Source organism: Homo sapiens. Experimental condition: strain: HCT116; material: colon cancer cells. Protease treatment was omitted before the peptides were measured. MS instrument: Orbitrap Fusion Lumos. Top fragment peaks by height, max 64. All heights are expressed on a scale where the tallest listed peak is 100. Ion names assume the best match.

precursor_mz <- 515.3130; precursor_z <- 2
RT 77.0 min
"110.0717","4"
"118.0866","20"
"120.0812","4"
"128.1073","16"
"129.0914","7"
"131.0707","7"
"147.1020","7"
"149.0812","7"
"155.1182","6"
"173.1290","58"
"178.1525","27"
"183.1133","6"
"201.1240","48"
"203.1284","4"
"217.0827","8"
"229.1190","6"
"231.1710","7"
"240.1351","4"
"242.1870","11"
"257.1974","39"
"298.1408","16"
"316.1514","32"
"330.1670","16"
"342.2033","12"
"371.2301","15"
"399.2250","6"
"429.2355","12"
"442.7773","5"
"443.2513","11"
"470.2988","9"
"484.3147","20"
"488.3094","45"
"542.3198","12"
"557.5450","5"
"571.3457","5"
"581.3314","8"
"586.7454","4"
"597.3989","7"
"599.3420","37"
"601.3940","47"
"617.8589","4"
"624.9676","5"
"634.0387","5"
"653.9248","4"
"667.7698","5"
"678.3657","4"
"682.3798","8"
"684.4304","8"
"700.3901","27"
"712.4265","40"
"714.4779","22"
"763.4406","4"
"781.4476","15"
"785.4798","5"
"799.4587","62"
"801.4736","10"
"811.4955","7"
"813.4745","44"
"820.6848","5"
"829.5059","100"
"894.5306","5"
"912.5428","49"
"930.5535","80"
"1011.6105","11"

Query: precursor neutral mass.
M = (m/z − 1.00728) × 2 = 1028.611 Da.

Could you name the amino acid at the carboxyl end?
V = valine.

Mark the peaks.
118.0866 y1 +V
231.1710 y2 +L
488.3094 y4 +KE
601.3940 y5 +L
714.4779 y6 +L
829.5059 y7 +D
930.5535 y8 +T
201.1240 b2 +VT
316.1514 b3 +D
429.2355 b4 +L
542.3198 b5 +L
799.4587 b7 +KE
912.5428 b8 +L
342.2033 y3-H2O
470.2988 y4-H2O
811.4955 y7-H2O
183.1133 b2-H2O
298.1408 b3-H2O
781.4476 b7-H2O
894.5306 b8-H2O
173.1290 a2
217.0827 internal TD
229.1190 internal DL
242.1870 internal LK
330.1670 internal TDL
371.2301 internal LKE
443.2513 internal TDLL
484.3147 internal LLKE

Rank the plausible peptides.
VTDLLKELV 0.99

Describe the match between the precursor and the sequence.
The error is -0.3 ppm relative to the theoretical m/z of 515.3132.

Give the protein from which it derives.
Selenocysteine insertion sequence-binding protein 2 (SECISBP2, Q96T21), residues 645 to 653.

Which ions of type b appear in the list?
b2, b3, b4, b5, b7 and b8.

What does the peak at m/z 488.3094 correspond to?
m/z: 488.3094 | Ion: y4 | Description: the last 4 residues (KELV), charge 1+